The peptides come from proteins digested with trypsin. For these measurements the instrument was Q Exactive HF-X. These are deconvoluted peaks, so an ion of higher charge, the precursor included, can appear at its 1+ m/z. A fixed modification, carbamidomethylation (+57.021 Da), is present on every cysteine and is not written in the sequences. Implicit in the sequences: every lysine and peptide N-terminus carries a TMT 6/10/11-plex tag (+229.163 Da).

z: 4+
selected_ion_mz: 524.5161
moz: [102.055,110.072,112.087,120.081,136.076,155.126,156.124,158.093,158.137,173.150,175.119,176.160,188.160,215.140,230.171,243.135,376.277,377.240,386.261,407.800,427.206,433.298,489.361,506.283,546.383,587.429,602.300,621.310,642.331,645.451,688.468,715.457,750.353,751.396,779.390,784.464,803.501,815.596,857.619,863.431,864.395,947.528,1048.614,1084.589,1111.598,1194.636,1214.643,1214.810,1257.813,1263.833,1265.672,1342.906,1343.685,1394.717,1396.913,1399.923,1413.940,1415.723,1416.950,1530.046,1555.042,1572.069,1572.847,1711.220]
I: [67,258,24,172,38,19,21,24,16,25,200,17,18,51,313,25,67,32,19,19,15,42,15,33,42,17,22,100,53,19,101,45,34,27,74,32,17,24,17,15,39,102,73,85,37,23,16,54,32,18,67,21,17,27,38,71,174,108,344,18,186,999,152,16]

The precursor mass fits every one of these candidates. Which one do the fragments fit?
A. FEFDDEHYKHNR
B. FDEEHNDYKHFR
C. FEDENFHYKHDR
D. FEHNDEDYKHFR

Choose C, FEDENFHYKHDR. Matched b and y ion counts: 3 for A, 4 for B, 10 for C and 3 for D.

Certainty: high
Fragment matches: 102.055 = immonium E, 110.072 = immonium H, 112.087 = immonium R-17, 120.081 = immonium F, 136.076 = immonium Y, 158.093 = y1-17, 175.119 = y1, 230.171 = whole tag, 377.240 = b1, 427.206 = y3, 506.283 = b2, 621.310 = b3, 750.353 = b4, 784.464 = y4, 864.395 = b5, 947.528 = y5, 1084.589 = y6